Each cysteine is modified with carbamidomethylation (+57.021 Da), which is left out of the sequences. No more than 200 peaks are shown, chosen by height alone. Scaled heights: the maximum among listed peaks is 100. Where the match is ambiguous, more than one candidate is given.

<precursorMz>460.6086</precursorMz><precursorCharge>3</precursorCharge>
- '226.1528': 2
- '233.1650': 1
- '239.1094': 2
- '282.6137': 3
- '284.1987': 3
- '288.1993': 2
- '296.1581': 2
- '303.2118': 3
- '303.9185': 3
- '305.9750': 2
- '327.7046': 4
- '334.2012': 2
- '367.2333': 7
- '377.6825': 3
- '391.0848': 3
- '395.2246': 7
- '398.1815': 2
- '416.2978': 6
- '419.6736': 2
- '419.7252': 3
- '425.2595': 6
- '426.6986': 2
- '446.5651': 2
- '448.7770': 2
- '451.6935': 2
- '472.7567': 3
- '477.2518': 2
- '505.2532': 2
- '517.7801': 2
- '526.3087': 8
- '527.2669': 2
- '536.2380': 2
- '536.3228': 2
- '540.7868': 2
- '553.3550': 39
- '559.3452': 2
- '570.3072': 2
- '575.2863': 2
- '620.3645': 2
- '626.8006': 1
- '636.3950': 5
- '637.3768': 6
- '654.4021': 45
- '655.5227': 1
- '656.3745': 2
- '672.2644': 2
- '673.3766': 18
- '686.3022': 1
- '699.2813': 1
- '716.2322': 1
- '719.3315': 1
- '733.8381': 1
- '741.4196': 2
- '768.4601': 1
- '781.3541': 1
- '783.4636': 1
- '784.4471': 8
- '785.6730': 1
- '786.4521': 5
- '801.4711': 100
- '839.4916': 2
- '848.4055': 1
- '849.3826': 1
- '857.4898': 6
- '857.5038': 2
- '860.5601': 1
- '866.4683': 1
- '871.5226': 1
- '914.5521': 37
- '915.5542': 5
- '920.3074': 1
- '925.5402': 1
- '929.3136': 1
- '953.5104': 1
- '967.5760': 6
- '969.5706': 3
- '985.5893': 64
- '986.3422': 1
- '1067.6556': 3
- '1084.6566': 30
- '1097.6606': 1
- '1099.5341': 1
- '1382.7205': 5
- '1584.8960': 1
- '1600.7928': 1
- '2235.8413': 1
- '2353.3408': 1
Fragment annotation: 303.21: y2 +RK | 416.30: y3 +L | 553.36: y4 +H | 654.40: y5 +T | 327.70: y5 2+ | 801.47: y6 +F | 914.55: y7 +I | 985.59: y8 +A | 1084.66: y9 +V | 296.16: b3 +[Gln->pyro-Glu]-QAL | 395.22: b4 +V | 536.32: y4-NH3 | 636.40: y5-H2O | 637.38: y5-NH3 | 783.46: y6-H2O | 784.45: y6-NH3 | 448.78: y7-H2O 2+ | 967.58: y8-H2O | 367.23: a4 | 915.55: y7 isotope
Putative peptide: [Gln->pyro-Glu]-QALVAIFTHLRK
Conf.: 0.99
Modified residues: cyclisation to pyroglutamate on the N-terminus; Calculated monoisotopic mass: 1378.8085 Da; Mass error: -3.3 ppm; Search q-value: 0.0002; Taxon: Mus musculus; Precursor neutral mass: 1378.804 Da; Order not fixed by the main ion series: Q1-L3, R11-K12

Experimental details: The analysed material came from Mus musculus. Experimental condition: treatment: proximity-dependent biotinylation of Lima1 interactors; extract: anti-biotin antibody enrichment of biotinylated peptides. Enzyme used for proteolysis: trypsin. Acquisition was done on timsTOF Pro. Charge deconvolution was applied to those fragments whose charge was readable.